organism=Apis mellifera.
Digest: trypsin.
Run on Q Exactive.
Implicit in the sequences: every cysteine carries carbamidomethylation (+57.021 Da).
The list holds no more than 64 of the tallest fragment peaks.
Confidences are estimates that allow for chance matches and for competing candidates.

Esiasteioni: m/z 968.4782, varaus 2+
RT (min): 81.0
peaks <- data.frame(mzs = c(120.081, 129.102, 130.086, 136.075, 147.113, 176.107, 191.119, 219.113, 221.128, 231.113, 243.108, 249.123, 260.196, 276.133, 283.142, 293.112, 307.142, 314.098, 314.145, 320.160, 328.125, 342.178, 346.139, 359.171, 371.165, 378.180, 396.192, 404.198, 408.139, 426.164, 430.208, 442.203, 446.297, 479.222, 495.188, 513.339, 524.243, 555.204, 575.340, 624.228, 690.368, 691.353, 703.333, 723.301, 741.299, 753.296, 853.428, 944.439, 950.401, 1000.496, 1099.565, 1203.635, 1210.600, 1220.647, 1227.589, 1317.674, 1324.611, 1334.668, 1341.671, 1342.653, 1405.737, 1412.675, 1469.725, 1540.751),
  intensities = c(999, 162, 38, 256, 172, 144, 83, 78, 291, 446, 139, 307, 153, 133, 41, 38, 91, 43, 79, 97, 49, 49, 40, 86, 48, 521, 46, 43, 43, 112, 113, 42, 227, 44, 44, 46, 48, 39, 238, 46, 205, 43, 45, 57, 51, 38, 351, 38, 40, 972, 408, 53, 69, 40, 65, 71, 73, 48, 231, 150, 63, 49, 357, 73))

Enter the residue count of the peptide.
The peptide has 17 residues.

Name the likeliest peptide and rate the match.
FTFAGANQVFYDESVIK [0.99]

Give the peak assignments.
120.081 [Imm-F]; 129.102 [y1-H2O]; 130.086 [y1-NH3]; 136.075 [Imm-Y]; 147.113 [y1]; 191.119 [int FA-CO]; 219.113 [int FA]; 221.128 [a2]; 231.113 [b2-H2O]; 243.108 [int NQ]; 249.123 [b2]; 260.196 [y2]; 276.133 [int FAG]; 314.145 [int ANQ]; 320.160 [int TFA]; 342.178 [int NQV]; 371.165 [int GANQ]; 378.180 [b3-H2O]; 396.192 [b3]; 408.139 [int YDE]; 426.164 [int FYD]; 446.297 [y4]; 555.204 [int FYDE]; 575.340 [y5]; 690.368 [y6]; 853.428 [y7]; 1000.496 [y8]; 1099.565 [y9]; 1210.600 [y10-NH3]; 1341.671 [y11]; 1469.725 [y13]; 1540.751 [y14]

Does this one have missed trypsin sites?
There are none.

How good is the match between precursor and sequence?
The theoretical value, m/z 968.4780, yields a relative error of +0.2 ppm.